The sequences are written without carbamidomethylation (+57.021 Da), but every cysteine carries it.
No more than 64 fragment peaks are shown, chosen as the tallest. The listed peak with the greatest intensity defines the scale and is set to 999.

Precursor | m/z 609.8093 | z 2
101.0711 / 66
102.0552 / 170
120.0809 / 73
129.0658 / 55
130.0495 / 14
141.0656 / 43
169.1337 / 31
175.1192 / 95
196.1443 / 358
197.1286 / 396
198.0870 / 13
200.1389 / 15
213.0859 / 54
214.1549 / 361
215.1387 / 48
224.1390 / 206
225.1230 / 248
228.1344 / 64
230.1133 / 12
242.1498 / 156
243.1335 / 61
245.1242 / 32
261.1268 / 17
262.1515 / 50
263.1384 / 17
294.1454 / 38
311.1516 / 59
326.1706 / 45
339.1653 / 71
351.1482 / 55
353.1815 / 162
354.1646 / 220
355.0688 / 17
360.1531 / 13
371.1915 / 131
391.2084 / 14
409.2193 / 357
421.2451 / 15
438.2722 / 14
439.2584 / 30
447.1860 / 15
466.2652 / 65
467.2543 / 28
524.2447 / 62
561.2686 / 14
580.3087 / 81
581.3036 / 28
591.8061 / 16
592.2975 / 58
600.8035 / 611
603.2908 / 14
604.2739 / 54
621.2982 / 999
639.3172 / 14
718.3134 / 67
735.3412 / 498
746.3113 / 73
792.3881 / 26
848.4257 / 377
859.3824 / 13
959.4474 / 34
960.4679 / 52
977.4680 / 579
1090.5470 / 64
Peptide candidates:
1. QLELNPDFSR (almost certain)
Molecular formula: C53H83N15O18
Precursor mass error: -0.0 ppm
Share of listed intensity explained: 80%
Cleavages seen: 9 of 9
Taxon: Homo sapiens
Fragment annotation: 101.0711: a1, 102.0552: E immonium, 120.0809: F immonium, 175.1192: y1, 200.1389: LN-28 internal, 213.0859: PD internal, 214.1549: a2, 215.1387: LE-28 internal, 224.1390: b2-18, 225.1230: b2-17, 228.1344: LN internal, 242.1498: b2, 243.1335: LE internal, 245.1242: y2-17, 262.1515: y2, 311.1516: y5(2+), 353.1815: b3-18, 354.1646: b3-17, 360.1531: PDF internal, 371.1915: b3, 391.2084: y3-18, 409.2193: y3, 447.1860: PDFS internal, 466.2652: b4-18, 467.2543: b4-17, 524.2447: y4, 580.3087: b5-18, 600.8035: prec-18(2+), 603.2908: y5-18, 604.2739: y5-17, 621.2982: y5, 718.3134: y6-17, 735.3412: y6, 792.3881: b7-18, 848.4257: y7, 977.4680: y8, 1090.5470: y9

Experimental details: Derived from Homo sapiens. Experimental condition: method: Q Exactive, LC-MS/MS. The peptide ions were fragmented by HCD.